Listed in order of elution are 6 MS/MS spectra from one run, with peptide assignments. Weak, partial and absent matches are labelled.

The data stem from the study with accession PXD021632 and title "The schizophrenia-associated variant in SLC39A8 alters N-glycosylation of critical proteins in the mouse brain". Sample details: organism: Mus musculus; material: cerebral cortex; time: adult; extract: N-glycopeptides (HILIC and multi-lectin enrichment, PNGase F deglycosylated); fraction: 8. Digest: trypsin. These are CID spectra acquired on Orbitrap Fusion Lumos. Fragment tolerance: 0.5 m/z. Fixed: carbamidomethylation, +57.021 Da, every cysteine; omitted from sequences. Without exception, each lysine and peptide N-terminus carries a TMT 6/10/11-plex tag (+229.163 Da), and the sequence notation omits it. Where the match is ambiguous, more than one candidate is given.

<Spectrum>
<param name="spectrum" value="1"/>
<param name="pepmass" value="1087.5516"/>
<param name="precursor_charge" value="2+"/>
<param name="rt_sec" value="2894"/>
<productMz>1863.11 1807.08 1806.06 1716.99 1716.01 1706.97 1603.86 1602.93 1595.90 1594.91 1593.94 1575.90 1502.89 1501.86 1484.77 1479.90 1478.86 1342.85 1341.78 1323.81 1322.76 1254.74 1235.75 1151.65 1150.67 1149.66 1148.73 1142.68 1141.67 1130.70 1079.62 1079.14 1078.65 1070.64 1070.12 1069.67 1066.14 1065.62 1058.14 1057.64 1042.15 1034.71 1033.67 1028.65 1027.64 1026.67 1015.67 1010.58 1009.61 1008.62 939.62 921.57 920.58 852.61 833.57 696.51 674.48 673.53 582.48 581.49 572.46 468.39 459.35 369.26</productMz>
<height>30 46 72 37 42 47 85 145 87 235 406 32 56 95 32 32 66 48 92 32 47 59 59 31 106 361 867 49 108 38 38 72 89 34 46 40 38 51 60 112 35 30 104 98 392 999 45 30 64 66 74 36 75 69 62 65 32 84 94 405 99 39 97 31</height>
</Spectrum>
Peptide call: TQLTCSLN(+0.98)SSGVDIVGHR
Reliability: 99%
Not ruled out: none in contention
Mods: deamidation on N8
Elemental formula: C87[13C]4H153N26[15N]O32S
Backbone bonds with an ion: 14 of 17
Labelled peaks: y3 = 369.26, b2 = 459.35, y4 = 468.39, b3 = 572.46, y5 = 581.49, y5 iso1 = 582.48, b4 = 673.53, b4 iso1 = 674.48, y6 = 696.51, b5 = 833.57, y8 = 852.61, b6 = 920.58, y9 = 939.62, y10-H2O = 1008.62, b7-H2O = 1015.67, y10 = 1026.67, y10 iso1 = 1027.64, b7 = 1033.67, b7 iso1 = 1034.71, precursor-H2O^2 = 1078.65, b8-H2O = 1130.70, y11 = 1141.67, y11 iso1 = 1142.68, b8 = 1148.73, b8 iso1 = 1149.66, b9 = 1235.75, y12 = 1254.74, b10 = 1322.76, y13 = 1341.78, y13 iso1 = 1342.85, b12 = 1478.86, b12 iso1 = 1479.90, y14-NH3 = 1484.77, y14 = 1501.86, y14 iso1 = 1502.89, b13-H2O = 1575.90, b13 = 1593.94, b13 iso1 = 1594.91, y15 = 1602.93, y15 iso1 = 1603.86, b14 = 1706.97, y16 = 1716.01, y16 iso1 = 1716.99, b15 = 1806.06, b15 iso1 = 1807.08, b16 = 1863.11

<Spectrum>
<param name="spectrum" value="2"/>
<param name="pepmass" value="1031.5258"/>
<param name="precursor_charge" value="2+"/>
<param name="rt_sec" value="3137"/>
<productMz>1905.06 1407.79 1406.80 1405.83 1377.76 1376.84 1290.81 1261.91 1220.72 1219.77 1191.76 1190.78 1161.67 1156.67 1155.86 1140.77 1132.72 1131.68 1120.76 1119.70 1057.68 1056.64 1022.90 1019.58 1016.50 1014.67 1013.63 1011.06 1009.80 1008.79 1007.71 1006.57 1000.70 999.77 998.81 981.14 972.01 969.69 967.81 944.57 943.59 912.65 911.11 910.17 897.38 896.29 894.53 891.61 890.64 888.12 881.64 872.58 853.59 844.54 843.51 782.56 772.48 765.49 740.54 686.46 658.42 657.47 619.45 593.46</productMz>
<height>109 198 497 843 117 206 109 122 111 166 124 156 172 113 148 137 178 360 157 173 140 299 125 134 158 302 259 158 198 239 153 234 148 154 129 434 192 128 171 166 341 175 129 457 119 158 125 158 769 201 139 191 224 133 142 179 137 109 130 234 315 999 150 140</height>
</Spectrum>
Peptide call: AEQQWALYADGSIRPQ
Reliability: 99%
Not ruled out: none in contention
Mods: only the fixed ones
Elemental formula: C89[13C]4H141N24[15N]O28
Backbone bonds with an ion: 9 of 15
Labelled peaks: y6 = 657.47, y6 iso1 = 658.42, b4 = 686.46, y7 = 772.48, y8 = 843.51, b5 = 872.58, y15^2 = 881.64, b14^2 = 910.17, b6 = 943.59, b6 iso1 = 944.57, y9 = 1006.57, y9 iso1 = 1007.71, precursor-H2O^2 = 1022.90, b7 = 1056.64, b7 iso1 = 1057.68, y10 = 1119.70, y11 = 1190.78, y11 iso1 = 1191.76, b8 = 1219.77, b8 iso1 = 1220.72, b9 = 1290.81, y12 = 1376.84, y12 iso1 = 1377.76, b10 = 1405.83, b10 iso1 = 1406.80

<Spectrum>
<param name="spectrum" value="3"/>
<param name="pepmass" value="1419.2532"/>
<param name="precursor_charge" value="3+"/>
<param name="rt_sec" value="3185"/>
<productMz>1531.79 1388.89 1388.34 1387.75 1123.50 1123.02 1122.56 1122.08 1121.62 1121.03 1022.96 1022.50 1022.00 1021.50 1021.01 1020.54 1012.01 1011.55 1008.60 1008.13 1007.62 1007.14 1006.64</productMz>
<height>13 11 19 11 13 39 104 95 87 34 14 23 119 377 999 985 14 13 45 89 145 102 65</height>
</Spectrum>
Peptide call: GRCIDGQCICDDGFTGEDCSQLACPSDCN(+0.98)DQGK with an M+1 precursor
Reliability: 30%
Not ruled out: GRCIDGQCICDDGFTGEDCSQ(+0.98)LACPSDCNDQGK with an M+1 precursor (5%); another sequence or form (65%)
Labelled peaks under the best match: b16^2 = 1021.01

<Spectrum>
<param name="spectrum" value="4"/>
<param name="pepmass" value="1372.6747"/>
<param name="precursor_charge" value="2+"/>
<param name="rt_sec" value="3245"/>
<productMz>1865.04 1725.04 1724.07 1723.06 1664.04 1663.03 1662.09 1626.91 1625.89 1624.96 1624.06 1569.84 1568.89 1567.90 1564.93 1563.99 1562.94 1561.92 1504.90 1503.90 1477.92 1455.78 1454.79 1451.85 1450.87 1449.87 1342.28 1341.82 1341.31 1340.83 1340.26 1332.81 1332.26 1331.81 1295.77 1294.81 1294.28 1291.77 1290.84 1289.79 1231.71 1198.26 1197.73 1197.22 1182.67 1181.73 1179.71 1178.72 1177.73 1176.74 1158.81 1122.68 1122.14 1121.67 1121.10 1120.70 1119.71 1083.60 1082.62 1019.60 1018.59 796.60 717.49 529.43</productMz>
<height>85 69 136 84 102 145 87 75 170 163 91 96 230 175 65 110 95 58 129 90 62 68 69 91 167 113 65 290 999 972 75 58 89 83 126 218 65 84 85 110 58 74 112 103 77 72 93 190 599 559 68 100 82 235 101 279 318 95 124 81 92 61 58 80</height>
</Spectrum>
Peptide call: M(+15.99)TN(+0.98)STVSDVLCIGPPEYQEK with an M+1 precursor
Reliability: 75%
Not ruled out: M(+15.99)TN(+0.98)STVSDVLCIGPPEYQ(+0.98)EK (5%); another sequence or form (20%)
The extra dalton could be deamidation or an isotope peak.
Labelled peaks under the best match: y4 = 796.60, b8 = 1082.62, b8 iso1 = 1083.60, y7 = 1119.71, y7 iso1 = 1120.70, y8-H2O = 1158.81, y8 = 1176.74, b9 = 1181.73, y9 = 1289.79, y9 iso1 = 1290.84, b10 = 1294.81, b10 iso1 = 1295.77, y10 = 1449.87, b11 = 1454.79, b11 iso1 = 1455.78, y11 = 1562.94, y11 iso1 = 1563.99, b12 = 1567.90, b13 = 1624.96, b13 iso1 = 1625.89, y12 = 1662.09

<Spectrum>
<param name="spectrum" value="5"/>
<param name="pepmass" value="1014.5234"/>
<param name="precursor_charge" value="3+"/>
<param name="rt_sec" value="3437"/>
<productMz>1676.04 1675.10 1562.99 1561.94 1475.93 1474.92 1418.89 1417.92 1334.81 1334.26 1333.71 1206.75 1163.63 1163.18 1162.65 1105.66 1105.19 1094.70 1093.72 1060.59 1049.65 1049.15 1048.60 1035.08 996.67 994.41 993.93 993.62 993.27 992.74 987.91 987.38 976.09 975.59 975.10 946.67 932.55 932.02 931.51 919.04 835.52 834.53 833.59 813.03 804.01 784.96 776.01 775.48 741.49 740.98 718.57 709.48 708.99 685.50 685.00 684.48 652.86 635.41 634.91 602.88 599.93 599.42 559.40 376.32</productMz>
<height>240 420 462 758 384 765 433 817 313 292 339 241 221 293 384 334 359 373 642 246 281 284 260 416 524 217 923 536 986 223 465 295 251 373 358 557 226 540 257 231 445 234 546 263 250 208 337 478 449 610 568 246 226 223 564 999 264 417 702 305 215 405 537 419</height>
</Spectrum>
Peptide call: VDDEM(+15.99)PQHAVLSGPNLFIN(+0.98)NLN(+0.98)K
Reliability: 75%
Not ruled out: VDDEM(+15.99)PQHAVLSGPNLFIN(+0.98)N(+0.98)LNK (20%)
The site of the modification is ambiguous.
Labelled peaks under the best match: y1 = 376.32, b3 = 559.40, b8^2 = 599.42, b9^2 = 634.91, b10^2 = 684.48, y10^2 = 709.48, y4 = 718.57, b11^2 = 740.98, b13-H2O^2 = 804.01, b13^2 = 813.03, y5 = 833.59, y5 iso1 = 834.53, b5 = 835.52, y6 = 946.67, b16^2 = 975.10, b17^2 = 1048.60, b7 = 1060.59, y7 = 1093.72, y7 iso1 = 1094.70, b18^2 = 1105.19, b19^2 = 1162.65, y8 = 1206.75, b22^2 = 1333.71, y10 = 1417.92, y10 iso1 = 1418.89, y11 = 1474.92, y11 iso1 = 1475.93, y12 = 1561.94, y12 iso1 = 1562.99, y13 = 1675.10, y13 iso1 = 1676.04

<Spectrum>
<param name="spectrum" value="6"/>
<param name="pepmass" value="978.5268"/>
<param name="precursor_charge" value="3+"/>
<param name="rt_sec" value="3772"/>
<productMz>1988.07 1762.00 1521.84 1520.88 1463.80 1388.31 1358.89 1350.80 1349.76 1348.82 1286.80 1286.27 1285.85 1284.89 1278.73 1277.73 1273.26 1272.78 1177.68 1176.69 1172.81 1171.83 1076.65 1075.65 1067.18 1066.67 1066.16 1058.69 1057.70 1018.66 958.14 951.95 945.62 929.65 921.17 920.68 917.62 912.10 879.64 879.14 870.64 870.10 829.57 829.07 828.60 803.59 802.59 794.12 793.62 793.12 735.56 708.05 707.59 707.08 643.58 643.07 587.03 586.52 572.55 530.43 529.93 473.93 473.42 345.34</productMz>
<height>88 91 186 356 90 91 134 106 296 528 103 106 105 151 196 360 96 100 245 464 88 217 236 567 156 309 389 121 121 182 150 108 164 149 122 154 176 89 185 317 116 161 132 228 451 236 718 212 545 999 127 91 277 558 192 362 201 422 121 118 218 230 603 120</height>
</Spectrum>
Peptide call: DQKDLILQGDATTGTDGNLELTR with an M+1 precursor
Reliability: 99%
Not ruled out: none in contention
Mods: only the fixed ones
Elemental formula: C118[13C]8H212N32[15N]2O45
Backbone bonds with an ion: 16 of 22
Labelled peaks: b1 = 345.34, b2 = 473.42, b5^2 = 529.93, b6^2 = 586.52, b7^2 = 643.07, b8^2 = 707.08, b9^2 = 735.56, b10^2 = 793.12, y7 = 802.59, y7 iso1 = 803.59, b11^2 = 828.60, b12-H2O^2 = 870.10, b12^2 = 879.14, y8 = 917.62, b13-H2O^2 = 920.68, b13^2 = 929.65, b4 = 945.62, b14^2 = 958.14, y9 = 1018.66, b5 = 1058.69, b16^2 = 1066.16, y10 = 1075.65, y10 iso1 = 1076.65, b6 = 1171.83, b6 iso1 = 1172.81, y11 = 1176.69, y11 iso1 = 1177.68, b20^2 = 1272.78, y12 = 1277.73, y12 iso1 = 1278.73, b7 = 1284.89, b7 iso1 = 1285.85, y13 = 1348.82, y13 iso1 = 1349.76, y14 = 1463.80, y15 = 1520.88, y15 iso1 = 1521.84, y17 = 1762.00, y19 = 1988.07